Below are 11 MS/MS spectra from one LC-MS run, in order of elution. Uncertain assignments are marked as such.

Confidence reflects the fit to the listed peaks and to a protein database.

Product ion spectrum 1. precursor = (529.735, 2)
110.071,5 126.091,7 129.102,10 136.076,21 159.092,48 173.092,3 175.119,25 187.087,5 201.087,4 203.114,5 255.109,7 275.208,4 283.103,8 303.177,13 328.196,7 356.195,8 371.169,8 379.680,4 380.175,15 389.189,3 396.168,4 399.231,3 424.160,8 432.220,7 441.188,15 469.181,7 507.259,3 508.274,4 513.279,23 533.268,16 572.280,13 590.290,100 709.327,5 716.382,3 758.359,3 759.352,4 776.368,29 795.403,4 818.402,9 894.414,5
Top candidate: D(-h2o)GGAWGTEQR (good)
Formula: C44H63N15O16
Theoretical neutral mass: 1057.4577 Da
Intensity explained: 65%
Backbone bonds with an ion: 6 of 9
Ions assigned: imm W at 159.092; y1 at 175.119; a4 at 255.109; b4 at 283.103; y2 at 303.177; y6-H2O++ at 379.680; y6-NH3++ at 380.175; y3 at 432.220; a5 at 441.188; b5 at 469.181; y4 at 533.268; y5-H2O at 572.280; y5 at 590.290; y6-H2O at 758.359; y6 at 776.368

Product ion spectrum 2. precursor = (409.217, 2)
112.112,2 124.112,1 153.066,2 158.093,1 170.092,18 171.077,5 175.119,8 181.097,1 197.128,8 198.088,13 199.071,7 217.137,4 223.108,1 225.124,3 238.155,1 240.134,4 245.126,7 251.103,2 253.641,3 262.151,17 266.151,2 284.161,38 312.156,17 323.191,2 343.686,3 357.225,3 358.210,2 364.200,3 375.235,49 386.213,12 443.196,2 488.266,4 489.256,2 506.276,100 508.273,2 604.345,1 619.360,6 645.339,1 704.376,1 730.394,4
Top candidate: DT(-h2o)LMISR (tentative); else D(-h2o)TLMISR (tentative)
These differ only in where the modification sits.
Ions assigned, assuming the first: y1-NH3 at 158.093; a2 at 171.077; y1 at 175.119; int(T(-h2o)L) at 197.128; b2 at 199.071; y2-NH3 at 245.126; y4++ at 253.641; y2 at 262.151; a3 at 284.161; b3 at 312.156; y3-H2O at 357.225; y3-NH3 at 358.210; y3 at 375.235; b4 at 443.196; y4-H2O at 488.266; y4 at 506.276; y5 at 619.360

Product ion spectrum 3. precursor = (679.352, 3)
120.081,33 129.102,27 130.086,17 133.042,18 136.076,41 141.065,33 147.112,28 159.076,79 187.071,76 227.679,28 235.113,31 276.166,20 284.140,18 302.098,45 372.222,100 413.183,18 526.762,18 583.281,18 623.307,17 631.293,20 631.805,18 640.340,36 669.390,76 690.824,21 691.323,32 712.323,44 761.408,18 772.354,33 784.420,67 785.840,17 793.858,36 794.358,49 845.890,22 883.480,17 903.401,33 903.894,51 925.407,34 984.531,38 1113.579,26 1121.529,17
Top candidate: K(carb)KNPEPWETVDPTVPQK (fair); else KK(carb)NPEPWETVDPTVPQK (speculative)
These differ only in where the modification sits.
Ions assigned, assuming the first: y1-H2O at 129.102; y1-NH3 at 130.086; y1 at 147.112; y3 at 372.222; int(EPW) at 413.183; b8++ at 526.762; b5-NH3 at 623.307; b5 at 640.340; y6 at 669.390; y7 at 784.420; y8 at 883.480; y9 at 984.531; y10 at 1113.579

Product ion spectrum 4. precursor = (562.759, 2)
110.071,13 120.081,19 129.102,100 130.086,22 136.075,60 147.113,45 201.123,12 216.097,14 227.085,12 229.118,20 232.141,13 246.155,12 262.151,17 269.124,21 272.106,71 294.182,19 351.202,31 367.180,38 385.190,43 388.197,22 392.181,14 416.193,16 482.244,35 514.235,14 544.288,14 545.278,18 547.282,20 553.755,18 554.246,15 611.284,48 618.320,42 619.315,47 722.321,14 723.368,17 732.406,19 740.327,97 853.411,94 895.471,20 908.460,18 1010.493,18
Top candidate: C(pyrocam)KLEEMGFK (fair)
Ions assigned: imm F at 120.081; y1-H2O at 129.102; y1-NH3 at 130.086; y1 at 147.113; b2 at 272.106; y2 at 294.182; y3 at 351.202; b3-H2O at 367.180; b3 at 385.190; y4 at 482.244; b4 at 514.235; prec-H2O++ at 553.755; prec-NH3++ at 554.246; y5 at 611.284; y6-H2O at 722.321; y6 at 740.327; y7 at 853.411

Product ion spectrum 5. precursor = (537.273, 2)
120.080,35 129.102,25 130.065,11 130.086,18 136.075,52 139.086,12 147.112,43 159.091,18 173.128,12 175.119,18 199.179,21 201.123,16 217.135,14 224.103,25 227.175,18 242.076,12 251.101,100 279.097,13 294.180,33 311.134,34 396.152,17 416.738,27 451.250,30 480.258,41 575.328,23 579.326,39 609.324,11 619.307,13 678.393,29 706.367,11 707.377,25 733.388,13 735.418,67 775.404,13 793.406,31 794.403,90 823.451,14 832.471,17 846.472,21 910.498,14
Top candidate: GDS(-h2o)PGVVWFK (fair); else GD(-h2o)SPGVVWFK (speculative)
These differ only in where the modification sits.
Ions assigned, assuming the first: imm F at 120.080; y1-H2O at 129.102; y1-NH3 at 130.086; y1 at 147.112; imm W at 159.091; int(S(-h2o)PG) at 224.103; b3 at 242.076; y2 at 294.180; b5 at 396.152; y7++ at 416.738; y8++ at 451.250; y3 at 480.258; y4 at 579.326; y5 at 678.393; y6 at 735.418; y7 at 832.471

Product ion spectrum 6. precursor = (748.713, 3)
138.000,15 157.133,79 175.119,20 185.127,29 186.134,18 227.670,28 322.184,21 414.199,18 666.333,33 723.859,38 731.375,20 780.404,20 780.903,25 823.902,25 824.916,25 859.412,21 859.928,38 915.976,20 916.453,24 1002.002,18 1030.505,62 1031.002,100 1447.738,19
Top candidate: ALGGDLASIN(deam)NKEEQQTIWR (tentative); else ALGGDLASINN(deam)KEEQQTIWR (speculative)
These differ only in where the modification sits.
Ions assigned, assuming the first: a2 at 157.133; y1 at 175.119; b2 at 185.127; b5 at 414.199; y10++ at 666.333; y11++ at 723.859; y12++ at 780.404; y12++ M+1 at 780.903; y13++ at 823.902; y14++ at 859.412; y15++ at 915.976; y17++ at 1002.002; y18++ at 1030.505; y18++ M+1 at 1031.002

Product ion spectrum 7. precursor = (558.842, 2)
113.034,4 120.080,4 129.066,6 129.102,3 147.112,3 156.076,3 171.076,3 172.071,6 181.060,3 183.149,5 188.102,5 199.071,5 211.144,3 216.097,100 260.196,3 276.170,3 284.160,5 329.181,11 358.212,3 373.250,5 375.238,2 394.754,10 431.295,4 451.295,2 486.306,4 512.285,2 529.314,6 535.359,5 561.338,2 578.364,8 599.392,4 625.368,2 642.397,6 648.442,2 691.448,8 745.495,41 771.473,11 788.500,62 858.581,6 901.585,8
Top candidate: TNLPIFK(carb)LK (good)
Formula: C53H89N13O13
Theoretical neutral mass: 1115.6703 Da
Intensity explained: 72%
Backbone bonds with an ion: 7 of 8
Ions assigned: imm F at 120.080; y1-H2O at 129.102; y1 at 147.112; int(LP-CO) at 183.149; a2 at 188.102; b2-NH3 at 199.071; int(LP) at 211.144; b2 at 216.097; y2 at 260.196; b3 at 329.181; int(PIF) at 358.212; y6++ at 394.754; y3 at 431.295; y7++ at 451.295; int(PIFK(carb)) at 529.314; y4-NH3 at 561.338; y4 at 578.364; int(PIFK(carb)L) at 642.397; y5 at 691.448; y6-NH3 at 771.473; y6 at 788.500; y7 at 901.585

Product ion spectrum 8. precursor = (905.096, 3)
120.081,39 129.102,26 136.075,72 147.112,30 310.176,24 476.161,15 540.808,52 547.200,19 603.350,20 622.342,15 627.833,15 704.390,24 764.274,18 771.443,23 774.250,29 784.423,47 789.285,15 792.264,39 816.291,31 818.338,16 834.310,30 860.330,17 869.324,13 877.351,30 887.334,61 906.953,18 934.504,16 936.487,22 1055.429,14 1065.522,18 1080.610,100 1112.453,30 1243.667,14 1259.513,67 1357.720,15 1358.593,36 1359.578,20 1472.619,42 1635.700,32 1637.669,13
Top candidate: VIQNEFTVGEEC(cam)ELETMTGEK(carb)VK (speculative); else VIQNEFTVGEEC(cam)ELETMTGEKVK(carb) (speculative)
These differ only in where the modification sits.
Ions assigned, assuming the first: imm F at 120.081; y1-H2O at 129.102; y1 at 147.112; y5 at 603.350; y6 at 704.390; y8 at 936.487; y9 at 1065.522

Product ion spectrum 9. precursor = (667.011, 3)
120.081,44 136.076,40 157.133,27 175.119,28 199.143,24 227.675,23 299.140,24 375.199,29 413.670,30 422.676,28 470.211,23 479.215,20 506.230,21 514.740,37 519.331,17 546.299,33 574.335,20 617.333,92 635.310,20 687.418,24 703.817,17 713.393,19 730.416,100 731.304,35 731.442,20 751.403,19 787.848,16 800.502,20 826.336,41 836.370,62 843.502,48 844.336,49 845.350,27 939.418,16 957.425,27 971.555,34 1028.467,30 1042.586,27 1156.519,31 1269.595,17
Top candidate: SHDTTSNTLAQLLAK(carb)AER (good)
Formula: C82H139N27O31
Theoretical neutral mass: 1998.0130 Da
Intensity explained: 64%
Backbone bonds with an ion: 9 of 17
Ions assigned: y1 at 175.119; y3 at 375.199; b8-H2O++ at 413.670; b8++ at 422.676; b9-H2O++ at 470.211; b9++ at 479.215; b10-NH3++ at 506.230; b10++ at 514.740; y4 at 546.299; y5 at 617.333; b12++ at 635.310; y6-NH3 at 713.393; y6 at 730.416; b8-H2O at 826.336; y7 at 843.502; b8 at 844.336; b9-H2O at 939.418; b9 at 957.425; y8 at 971.555; b10 at 1028.467; y9 at 1042.586; b11 at 1156.519; b12 at 1269.595

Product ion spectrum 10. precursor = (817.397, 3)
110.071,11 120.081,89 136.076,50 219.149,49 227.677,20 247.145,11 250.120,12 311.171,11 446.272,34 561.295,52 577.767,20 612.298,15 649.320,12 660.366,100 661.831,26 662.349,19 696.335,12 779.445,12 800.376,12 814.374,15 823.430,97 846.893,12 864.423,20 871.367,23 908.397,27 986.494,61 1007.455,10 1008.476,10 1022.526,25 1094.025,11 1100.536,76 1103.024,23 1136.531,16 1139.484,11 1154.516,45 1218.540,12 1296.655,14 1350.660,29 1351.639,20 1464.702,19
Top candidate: FVD(-h2o)GLMIHSGDPVNYYVDTAVR (speculative)
Ions assigned: imm H at 110.071; imm F at 120.081; imm Y at 136.076; a2 at 219.149; b2 at 247.145; int(PVN) at 311.171; y4 at 446.272; y5 at 561.295; b11++ at 577.767; y6 at 660.366; b15++ at 814.374; y7 at 823.430; y15++ at 846.893; y8 at 986.494; y20-NH3++ at 1094.025; y9 at 1100.536; b11-H2O at 1136.531; b11 at 1154.516; y11 at 1296.655; b13 at 1350.660; b14 at 1464.702

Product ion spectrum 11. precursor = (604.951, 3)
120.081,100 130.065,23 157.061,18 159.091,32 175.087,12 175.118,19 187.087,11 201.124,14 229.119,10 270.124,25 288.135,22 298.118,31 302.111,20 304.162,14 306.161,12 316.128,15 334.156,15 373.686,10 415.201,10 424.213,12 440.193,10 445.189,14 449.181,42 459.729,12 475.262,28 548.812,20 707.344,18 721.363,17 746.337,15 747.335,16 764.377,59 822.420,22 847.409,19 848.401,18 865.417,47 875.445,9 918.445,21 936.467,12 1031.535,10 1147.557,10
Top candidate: EWFWDLATGTMK(carb)ER (good)
Formula: C82H117N21O24S
Theoretical neutral mass: 1811.8301 Da
Intensity explained: 79%
Backbone bonds with an ion: 8 of 13
Ions assigned: imm F at 120.081; imm W at 159.091; y1 at 175.118; int(DL-CO) at 201.124; int(DL) at 229.119; a2 at 288.135; b2-H2O at 298.118; int(WD) at 302.111; y2 at 304.162; int(WF-CO) at 306.161; b2 at 316.128; int(WF) at 334.156; y6-H2O++ at 373.686; y7-H2O++ at 424.213; b3-H2O at 445.189; int(FWD) at 449.181; y8-H2O++ at 459.729; y3 at 475.262; y5 at 707.344; b12-H2O++ at 746.337; y6-NH3 at 747.335; y6 at 764.377; y7-H2O at 847.409; y7-NH3 at 848.401; y7 at 865.417; y8-H2O at 918.445; y8 at 936.467; y9-H2O at 1031.535; y10-NH3 at 1147.557

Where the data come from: The sample was taken from Homo sapiens. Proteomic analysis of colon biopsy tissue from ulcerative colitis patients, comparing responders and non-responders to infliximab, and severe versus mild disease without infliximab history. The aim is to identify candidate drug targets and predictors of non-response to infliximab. Biopsy ground in liquid nitrogen, TCA/acetone precipitation, urea solubilisation, reduction/alkylation, trypsin digestion; EASY-nLC 1200 nanoflow LC, Orbitrap Exploris 480, label-free. Conditions of this sample: material: colon biopsy tissue; clinical group: severe ulcerative colitis; treatment: none (no infliximab history). The peptides result from digestion with trypsin. Instrument: Orbitrap Exploris 480 (fragmentation by HCD).